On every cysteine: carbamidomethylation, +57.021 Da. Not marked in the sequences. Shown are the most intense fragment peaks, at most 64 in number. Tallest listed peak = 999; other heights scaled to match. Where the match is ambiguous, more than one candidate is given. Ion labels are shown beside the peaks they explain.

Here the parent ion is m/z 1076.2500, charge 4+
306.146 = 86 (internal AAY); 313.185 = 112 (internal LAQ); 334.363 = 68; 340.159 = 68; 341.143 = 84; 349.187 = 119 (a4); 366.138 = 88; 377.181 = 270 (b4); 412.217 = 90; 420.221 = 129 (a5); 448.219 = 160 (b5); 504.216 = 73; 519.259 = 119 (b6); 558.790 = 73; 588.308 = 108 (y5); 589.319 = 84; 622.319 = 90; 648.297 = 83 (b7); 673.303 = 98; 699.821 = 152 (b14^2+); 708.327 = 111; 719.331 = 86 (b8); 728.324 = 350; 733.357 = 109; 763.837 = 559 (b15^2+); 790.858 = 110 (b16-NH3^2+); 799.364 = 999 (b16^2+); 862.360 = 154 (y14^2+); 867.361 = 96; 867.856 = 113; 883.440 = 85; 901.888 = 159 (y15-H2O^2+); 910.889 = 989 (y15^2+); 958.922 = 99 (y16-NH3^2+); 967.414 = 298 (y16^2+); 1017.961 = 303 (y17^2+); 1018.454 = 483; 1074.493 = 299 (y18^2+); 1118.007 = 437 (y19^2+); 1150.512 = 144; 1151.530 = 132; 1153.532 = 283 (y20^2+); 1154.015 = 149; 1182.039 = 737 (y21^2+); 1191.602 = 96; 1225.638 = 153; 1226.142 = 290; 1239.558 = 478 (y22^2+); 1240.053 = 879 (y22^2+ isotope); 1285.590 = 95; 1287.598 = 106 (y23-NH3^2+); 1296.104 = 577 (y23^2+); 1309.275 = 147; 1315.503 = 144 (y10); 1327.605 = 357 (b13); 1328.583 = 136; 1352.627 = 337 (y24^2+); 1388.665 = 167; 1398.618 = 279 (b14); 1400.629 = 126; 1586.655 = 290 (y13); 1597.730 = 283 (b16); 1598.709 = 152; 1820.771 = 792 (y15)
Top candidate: AAAYAAEANDHELAQAILDGASITLPHGTLCECYDELGNR at M+1 0.90
Elemental formula: C182H282N52O65S2
Monoisotopic mass: 4299.9801 Da
Explained intensity: 74%
From protein: Ubiquitin domain-containing protein 1 (UBTD1, Q9HAC8)
Position in protein: 73-112
Precursor neutral mass: 4300.971 Da (M+1 peak)

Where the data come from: The sample analysed here came from Homo sapiens. Recorded for this sample: material: cultured cells; medium: RPMI 1640 with 10% fetal calf serum. Digestion protease: trypsin. Fragmentation used: HCD.